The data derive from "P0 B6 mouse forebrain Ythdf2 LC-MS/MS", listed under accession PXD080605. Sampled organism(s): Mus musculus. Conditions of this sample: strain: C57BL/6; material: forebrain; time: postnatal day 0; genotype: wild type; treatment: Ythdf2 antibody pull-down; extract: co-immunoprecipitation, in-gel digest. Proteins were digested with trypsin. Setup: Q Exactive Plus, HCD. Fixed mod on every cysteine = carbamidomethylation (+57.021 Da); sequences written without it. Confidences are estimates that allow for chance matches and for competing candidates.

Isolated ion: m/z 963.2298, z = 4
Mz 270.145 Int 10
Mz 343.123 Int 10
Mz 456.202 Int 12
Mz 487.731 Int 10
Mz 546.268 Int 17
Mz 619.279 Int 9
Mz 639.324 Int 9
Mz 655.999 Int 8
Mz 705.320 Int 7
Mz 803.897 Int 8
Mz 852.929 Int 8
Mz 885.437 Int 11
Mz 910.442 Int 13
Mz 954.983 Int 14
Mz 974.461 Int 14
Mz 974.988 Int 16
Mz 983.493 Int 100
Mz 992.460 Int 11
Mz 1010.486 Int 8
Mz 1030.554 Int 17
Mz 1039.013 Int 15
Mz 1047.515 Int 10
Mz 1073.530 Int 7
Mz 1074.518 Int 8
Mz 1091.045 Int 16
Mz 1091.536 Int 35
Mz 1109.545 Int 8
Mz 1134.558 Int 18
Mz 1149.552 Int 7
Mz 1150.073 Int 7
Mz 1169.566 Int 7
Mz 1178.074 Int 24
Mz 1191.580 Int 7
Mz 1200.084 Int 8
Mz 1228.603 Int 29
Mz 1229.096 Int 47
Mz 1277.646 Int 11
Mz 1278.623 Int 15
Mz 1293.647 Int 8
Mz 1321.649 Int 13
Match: unassigned